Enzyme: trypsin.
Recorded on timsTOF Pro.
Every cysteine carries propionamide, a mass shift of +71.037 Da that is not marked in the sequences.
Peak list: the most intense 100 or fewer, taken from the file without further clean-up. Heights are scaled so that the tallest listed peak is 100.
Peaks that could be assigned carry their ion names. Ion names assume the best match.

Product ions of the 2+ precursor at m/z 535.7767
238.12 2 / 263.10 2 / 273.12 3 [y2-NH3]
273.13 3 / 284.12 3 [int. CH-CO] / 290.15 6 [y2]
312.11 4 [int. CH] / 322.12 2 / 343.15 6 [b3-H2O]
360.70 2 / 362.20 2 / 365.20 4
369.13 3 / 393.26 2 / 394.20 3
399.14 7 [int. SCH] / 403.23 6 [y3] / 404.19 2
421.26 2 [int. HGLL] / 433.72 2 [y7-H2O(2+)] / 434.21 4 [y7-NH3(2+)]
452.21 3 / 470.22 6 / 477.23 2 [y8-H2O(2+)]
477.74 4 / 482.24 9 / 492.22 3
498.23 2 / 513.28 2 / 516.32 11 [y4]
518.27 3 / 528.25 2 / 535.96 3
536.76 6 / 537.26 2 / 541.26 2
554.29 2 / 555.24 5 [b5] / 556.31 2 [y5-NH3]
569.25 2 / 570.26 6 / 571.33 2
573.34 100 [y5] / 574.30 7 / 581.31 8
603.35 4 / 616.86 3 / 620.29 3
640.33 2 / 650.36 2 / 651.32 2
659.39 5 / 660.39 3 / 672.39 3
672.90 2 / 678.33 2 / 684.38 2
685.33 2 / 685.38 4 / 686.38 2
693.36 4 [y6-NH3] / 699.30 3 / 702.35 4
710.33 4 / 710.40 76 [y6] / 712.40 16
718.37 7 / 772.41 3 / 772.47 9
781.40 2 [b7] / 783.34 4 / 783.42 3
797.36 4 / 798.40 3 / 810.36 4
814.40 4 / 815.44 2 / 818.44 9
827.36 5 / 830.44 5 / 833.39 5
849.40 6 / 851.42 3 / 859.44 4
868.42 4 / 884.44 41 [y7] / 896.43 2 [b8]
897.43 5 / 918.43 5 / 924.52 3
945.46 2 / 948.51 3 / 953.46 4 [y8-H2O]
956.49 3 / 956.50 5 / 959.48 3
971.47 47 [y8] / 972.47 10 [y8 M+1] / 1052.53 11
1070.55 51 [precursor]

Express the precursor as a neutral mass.
1069.539 Da. Working: subtract the proton mass 1.00728 from the m/z, then multiply by 2.

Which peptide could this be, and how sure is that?
VSCHGLLDR
ID confidence: confident

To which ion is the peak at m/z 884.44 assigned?
The annotation at m/z 884.44 is y7, which stands for the last 7 residues (CHGLLDR), charge 1+.